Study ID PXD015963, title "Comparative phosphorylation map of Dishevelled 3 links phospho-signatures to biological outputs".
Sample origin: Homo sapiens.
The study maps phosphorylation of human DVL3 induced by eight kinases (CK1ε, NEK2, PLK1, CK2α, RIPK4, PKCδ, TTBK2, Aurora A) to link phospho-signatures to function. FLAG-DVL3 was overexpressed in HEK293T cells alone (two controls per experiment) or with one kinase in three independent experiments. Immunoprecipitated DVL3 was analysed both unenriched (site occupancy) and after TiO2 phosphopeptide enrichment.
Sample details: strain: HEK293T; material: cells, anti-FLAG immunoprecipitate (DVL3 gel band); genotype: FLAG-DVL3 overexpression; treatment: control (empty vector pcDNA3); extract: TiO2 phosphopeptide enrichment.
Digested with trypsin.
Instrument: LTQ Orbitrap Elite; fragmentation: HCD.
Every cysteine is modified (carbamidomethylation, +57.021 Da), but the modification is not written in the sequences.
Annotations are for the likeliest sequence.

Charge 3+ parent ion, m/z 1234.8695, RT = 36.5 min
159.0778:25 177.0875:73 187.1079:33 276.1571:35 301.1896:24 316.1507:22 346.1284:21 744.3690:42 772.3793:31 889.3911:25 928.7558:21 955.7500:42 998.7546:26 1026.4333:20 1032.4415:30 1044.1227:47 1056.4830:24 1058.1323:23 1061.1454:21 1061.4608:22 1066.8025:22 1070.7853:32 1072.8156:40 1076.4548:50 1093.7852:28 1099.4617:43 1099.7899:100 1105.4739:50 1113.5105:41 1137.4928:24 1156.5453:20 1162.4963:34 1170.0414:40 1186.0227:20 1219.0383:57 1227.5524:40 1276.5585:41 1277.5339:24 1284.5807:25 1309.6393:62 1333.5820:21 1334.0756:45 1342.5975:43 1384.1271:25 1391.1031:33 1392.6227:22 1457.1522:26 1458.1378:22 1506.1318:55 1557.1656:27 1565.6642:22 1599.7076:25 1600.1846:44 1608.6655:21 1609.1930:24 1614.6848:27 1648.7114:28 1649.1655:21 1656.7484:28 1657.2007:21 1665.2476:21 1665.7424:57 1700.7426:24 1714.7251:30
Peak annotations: 177.0875: y2 +SA, 276.1571: y3 +V, 159.0778: b2 +TG, 744.3690: b8, 1309.6393: b13, 772.3793: b15++ +PH, 1105.4739: b22++, 1162.4963: b23++ +N, 1219.0383: b24++ +L, 1276.5585: b25++ +D, 1333.5820: b26++ +N, 1391.1031: b27++ +D, 1506.1318: b29++ +TE, 1334.0756: y26-H3PO4++, 1032.4415: b21-NH3++, 1056.4830: b22-H3PO4++, 1113.5105: b23-H3PO4++, 1170.0414: b24-H3PO4++, 1227.5524: b25-H3PO4++, 1284.5807: b26-H3PO4++, 1392.6227: b28-H3PO4++, 1457.1522: b29-H3PO4++, 1648.7114: b32-H2O++, 1649.1655: b32-NH3++, 1665.2476: b33-H3PO4++, 187.1079: int. VS, 316.1507: int. DSL, 346.1284: int. DTE, 1665.7424: b33-H3PO4++ iso1
Best hit: TGGIGDSRPPSFHPHAGGGS[+79.9663]QENLDNDTETDSLVSA 0.90
Formula: C149H229N46O63P
Calculated mass: 3701.5867 Da
Backbone bonds with an ion: 13 of 35
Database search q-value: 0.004
Protein's organism: Homo sapiens
Neutral mass: 3701.587 Da
Termini: one end was not made by the enzyme
Residues whose order the peaks leave open: T1-G2, G3-R8, P9-H13, P14-H15, A16-E22, T28-E29, T30-L33, S35-A36